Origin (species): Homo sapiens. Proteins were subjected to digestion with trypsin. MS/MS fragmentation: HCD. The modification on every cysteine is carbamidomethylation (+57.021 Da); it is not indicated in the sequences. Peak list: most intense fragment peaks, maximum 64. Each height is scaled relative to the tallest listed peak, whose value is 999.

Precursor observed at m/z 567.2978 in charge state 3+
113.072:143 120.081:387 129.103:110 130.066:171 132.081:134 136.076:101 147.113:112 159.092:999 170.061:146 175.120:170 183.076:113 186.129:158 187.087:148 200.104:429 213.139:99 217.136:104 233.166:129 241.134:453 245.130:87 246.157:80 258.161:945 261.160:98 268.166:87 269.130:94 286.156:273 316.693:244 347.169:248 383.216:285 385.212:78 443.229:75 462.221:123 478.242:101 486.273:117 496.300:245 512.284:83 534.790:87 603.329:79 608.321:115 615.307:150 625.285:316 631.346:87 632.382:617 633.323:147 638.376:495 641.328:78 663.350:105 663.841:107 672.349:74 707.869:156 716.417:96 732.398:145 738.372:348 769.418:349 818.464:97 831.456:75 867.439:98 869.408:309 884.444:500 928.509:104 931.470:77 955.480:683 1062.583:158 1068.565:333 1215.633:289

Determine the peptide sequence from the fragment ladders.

Neutral precursor mass: 1698.872 Da, from m/z 567.2978 at charge 3+.

y ions: C-terminus first, starting mass water plus a proton (19.018):
y1 175.120: +156.102 = R
y2 246.157: +71.037 = A
y3 383.216: +137.059 = H
y4 496.300: +113.084 = L/I
y6 638.376: +142.076 = a gap consistent with A + A
y7 769.418: +131.042 = M
y8 884.444: +115.026 = D
y9 955.480: +71.036 = A
y10 1068.565: +113.085 = L/I
y11 1215.633: +147.068 = F
Last y ion to whole peptide (MH+): 484.25 = an unread stretch

b ladder, starting at 1.007 for a proton, read from the N-terminus:
b2 286.156: +285.149 = a gap that may be E + R, or V + W (this step gives no order)
b 931.470: +645.314 = an unread stretch

b 286.156 plus y 1215.633 differs from the neutral mass plus two protons by 199.10 = a gap that may be A + Q (this step gives no order)

These steps get as far as [285.149 Da][199.10 Da]FLADM[142.076 Da]LHAR, leaving the gaps open. Each L may be isoleucine.

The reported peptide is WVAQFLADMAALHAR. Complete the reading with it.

WV weighs 285.148, for the gap of 285.149.
AQ weighs 199.096, for the gap of 199.10.
AA weighs 142.074, for the gap of 142.076.
Total: 1698.866 Da calculated, 1698.872 Da from the precursor.

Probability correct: 99%
Fragment annotation:
m/z 175.120: y(1)+
m/z 246.157: y(2)+
m/z 383.216: y(3)+
m/z 496.300: y(4)+
m/z 638.376: y(6)+
m/z 769.418: y(7)+
m/z 385.212: y(7)++
m/z 884.444: y(8)+
m/z 955.480: y(9)+
m/z 478.242: y(9)++
m/z 1068.565: y(10)+
m/z 534.790: y(10)++
m/z 1215.633: y(11)+
m/z 608.321: y(11)++
m/z 672.349: y(12)++
m/z 707.869: y(13)++
m/z 286.156: b(2)+
m/z 931.470: b(8)+
m/z 663.350: y(12)-H2O++
m/z 663.841: y(12)-NH3++
m/z 258.161: a(2)+
m/z 200.104: internal-AQ
m/z 233.166: internal-FL-CO
m/z 261.160: internal-FL
m/z 120.081: imm. F
m/z 159.092: imm. W